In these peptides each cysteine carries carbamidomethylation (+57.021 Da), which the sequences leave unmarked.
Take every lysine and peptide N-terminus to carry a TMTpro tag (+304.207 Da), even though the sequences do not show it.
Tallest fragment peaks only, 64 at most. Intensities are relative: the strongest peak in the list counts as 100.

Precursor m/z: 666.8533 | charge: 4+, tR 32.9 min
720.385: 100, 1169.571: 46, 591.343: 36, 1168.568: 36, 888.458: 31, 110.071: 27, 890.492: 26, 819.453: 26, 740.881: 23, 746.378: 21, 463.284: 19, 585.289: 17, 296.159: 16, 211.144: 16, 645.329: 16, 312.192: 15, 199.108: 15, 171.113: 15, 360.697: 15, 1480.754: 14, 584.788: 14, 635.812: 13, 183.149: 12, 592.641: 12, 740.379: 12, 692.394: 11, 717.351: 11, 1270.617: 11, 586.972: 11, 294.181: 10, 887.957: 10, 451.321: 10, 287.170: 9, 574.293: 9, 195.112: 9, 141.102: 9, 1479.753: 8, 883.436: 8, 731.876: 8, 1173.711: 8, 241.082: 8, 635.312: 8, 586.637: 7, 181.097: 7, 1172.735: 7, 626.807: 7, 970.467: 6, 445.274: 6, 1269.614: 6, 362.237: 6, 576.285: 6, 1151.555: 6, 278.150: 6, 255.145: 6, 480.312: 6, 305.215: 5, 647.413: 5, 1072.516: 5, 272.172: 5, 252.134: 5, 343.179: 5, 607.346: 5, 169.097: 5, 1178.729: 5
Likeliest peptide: GTQEVAPPTPLTPTSHTANTSPR
Est. probability: 99%
Modifications: only the fixed ones
Formula: C108[13C]7H187N31[15N]2O39
Precursor mass error: +0.1 ppm
Bonds covered: 15 of 22
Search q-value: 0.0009
Neutral mass: 2663.384 Da
Peak annotations: 720.385 = b4+, 1169.571 = y11+ isotope, 591.343 = b3+, 1168.568 = y11+, 110.071 = imm. H, 890.492 = b6+, 819.453 = b5+, 746.378 = y7+, 463.284 = b2+, 585.289 = y11++ isotope, 296.159 = int(PPT), 211.144 = int(PL), 645.329 = y6+, 312.192 = int(TPL), 199.108 = int(PT), 171.113 = int(VA), 1480.754 = y14+ isotope, 584.788 = y11++, 183.149 = int(PL-CO), 740.379 = y14++, 294.181 = int(TPL-H2O), 887.957 = y17++, 574.293 = y5+, 195.112 = int(PP), 141.102 = int(AP-CO), 1479.753 = y14+, 883.436 = y8+, 635.312 = y12++, 181.097 = int(PT-H2O), 970.467 = y9+, 445.274 = b2-H2O+, 1269.614 = y12+, 362.237 = b1+, 278.150 = int(PPT-H2O), 255.145 = y2-NH3+, 305.215 = tag ion, 272.172 = y2+, 607.346 = int(PPTPLT), 169.097 = int(AP)

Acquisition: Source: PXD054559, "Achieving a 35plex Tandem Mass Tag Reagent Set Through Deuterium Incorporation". Sample organism: Homo sapiens. Conditions of this sample: material: cells. Proteins were digested with trypsin. Peptide fragmentation: HCD.